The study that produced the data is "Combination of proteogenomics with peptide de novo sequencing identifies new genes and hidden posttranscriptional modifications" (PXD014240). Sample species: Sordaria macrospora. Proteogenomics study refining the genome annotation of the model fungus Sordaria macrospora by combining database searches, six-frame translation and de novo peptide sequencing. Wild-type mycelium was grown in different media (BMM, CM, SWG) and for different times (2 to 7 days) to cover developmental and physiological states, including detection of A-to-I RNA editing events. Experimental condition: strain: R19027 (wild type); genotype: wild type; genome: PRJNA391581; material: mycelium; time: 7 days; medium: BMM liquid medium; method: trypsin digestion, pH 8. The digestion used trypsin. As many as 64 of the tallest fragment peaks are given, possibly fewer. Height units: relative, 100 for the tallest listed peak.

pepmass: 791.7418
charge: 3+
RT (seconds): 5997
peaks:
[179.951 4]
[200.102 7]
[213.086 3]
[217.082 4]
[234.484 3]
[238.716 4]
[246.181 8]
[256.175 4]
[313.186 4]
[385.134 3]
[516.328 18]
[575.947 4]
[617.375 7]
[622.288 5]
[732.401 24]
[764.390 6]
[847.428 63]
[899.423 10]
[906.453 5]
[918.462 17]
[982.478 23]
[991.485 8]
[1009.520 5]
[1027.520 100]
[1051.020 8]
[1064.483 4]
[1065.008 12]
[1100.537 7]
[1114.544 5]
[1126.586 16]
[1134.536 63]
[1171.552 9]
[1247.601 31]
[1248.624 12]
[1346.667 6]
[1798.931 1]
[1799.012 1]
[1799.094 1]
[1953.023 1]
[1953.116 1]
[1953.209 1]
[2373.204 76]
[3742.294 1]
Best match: RVFITDDATDLVPEWLSFVK, carrying a sodium ion in place of a proton (+21.982 Da) at an undetermined site
Estimated probability: 90%
Assigned peaks: 246.181 [y2] | 1027.520 [y8] | 1126.586 [y9] | 256.175 [b2] | 516.328 [b4] | 617.375 [b5] | 732.401 [b6] | 847.428 [b7] | 918.462 [b8] | 1134.536 [b10] | 1100.537 [y19-NH3(2+)] | 982.478 [b17-NH3(2+)] | 2373.204 [parent] | 217.082 [int TD]